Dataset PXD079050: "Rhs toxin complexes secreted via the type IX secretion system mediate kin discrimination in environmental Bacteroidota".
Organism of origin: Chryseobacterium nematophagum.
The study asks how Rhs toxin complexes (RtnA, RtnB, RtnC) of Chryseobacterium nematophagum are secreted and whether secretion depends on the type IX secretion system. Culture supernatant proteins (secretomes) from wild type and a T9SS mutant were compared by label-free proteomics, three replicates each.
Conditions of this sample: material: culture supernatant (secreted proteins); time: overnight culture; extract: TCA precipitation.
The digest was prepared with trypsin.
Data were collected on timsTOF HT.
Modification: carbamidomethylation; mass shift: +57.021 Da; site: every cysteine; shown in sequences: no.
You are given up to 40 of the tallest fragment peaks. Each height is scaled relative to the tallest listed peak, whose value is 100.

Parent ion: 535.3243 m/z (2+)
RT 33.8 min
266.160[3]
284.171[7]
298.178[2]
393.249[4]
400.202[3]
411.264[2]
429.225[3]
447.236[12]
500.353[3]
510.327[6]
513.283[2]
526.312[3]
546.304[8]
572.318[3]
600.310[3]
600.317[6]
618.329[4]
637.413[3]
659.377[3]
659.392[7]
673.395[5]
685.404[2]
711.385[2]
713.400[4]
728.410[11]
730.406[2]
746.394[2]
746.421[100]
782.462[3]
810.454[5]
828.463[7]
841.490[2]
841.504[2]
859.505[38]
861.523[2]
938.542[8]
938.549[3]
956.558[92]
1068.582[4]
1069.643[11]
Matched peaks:
- 284.171: y2
- 447.236: y3
- 546.304: y4
- 659.392: y5
- 746.421: y6
- 859.505: y7
- 956.558: y8
- 411.264: b4
- 266.160: y2-18
- 429.225: y3-18
- 728.410: y6-18
- 841.490: y7-18
- 938.542: y8-18
- 393.249: b4-18
- 1069.643: p
- 298.178: internal PIS
- 400.202: internal VYH
- 510.327: internal PISLV
- 513.283: internal LVYH
- 673.395: internal PISLVY
Candidate: IPISLVYHK
Certainty: almost certain, 99%
PTMs: none
Formula: C52H84N12O12
Calculated monoisotopic mass: 1068.6332 Da
Bonds covered: 7 of 8
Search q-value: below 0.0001